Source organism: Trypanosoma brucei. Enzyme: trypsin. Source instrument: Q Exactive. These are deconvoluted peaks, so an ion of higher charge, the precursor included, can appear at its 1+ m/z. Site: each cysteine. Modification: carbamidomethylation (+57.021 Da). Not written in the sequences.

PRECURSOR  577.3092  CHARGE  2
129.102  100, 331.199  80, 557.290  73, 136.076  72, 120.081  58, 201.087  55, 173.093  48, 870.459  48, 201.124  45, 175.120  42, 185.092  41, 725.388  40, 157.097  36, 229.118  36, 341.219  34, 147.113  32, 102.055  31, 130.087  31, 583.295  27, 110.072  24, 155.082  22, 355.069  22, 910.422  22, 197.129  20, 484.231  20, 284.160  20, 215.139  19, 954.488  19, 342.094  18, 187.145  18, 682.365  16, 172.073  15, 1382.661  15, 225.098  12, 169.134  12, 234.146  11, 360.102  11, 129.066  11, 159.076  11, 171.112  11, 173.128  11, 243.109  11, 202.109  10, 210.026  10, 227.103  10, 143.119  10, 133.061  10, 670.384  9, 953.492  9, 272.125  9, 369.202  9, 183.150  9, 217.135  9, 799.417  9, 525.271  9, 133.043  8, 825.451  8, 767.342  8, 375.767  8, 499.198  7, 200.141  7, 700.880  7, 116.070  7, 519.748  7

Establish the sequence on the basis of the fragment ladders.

With m/z 577.3092 and charge 2+, the precursor has a neutral mass of 1152.604 Da.

y series (read from the C-terminus; start 19.018, water plus a proton):
y1 147.113: +128.095 = K
y2 234.146: +87.033 = S
y3 331.199: +97.053 = P
y5 557.290: +226.091 = a gap that fits E + P (order open)
y6 670.384: +113.094 = L/I
y7 799.417: +129.033 = E
y8 870.459: +71.042 = A
Subtract the last y ion from the whole peptide (MH+): 283.15 = unidentified residues

For the b series, read from the N-terminus and start from a proton (1.007):
b2 185.092: +184.085 = a gap that fits P + S (order open)
b3 284.160: +99.068 = V
b5 484.231: +200.071 = a gap that fits A + E (order open)

That gives <gap 184.085>VAEL<gap 226.091>PSK; these steps do not settle the rest. Leu and Ile weigh the same, so both are written L.

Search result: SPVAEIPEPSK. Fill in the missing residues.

The gap of 184.085 is SP, calculated 184.085.
The gap of 226.091 is PE, calculated 226.095.
The peptide's calculated mass is 1152.603 Da.

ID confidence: 99%
Ions assigned: Imm-E 102.055 | y1-18 129.102 | y1-17 130.087 | y1 147.113 | a2 157.097 | b2 185.092 | y2 234.146 | b3 284.160 | y3 331.199 | b5 484.231 | y10-17^2+ 525.271 | y5 557.290 | y6 670.384 | y7 799.417 | y8 870.459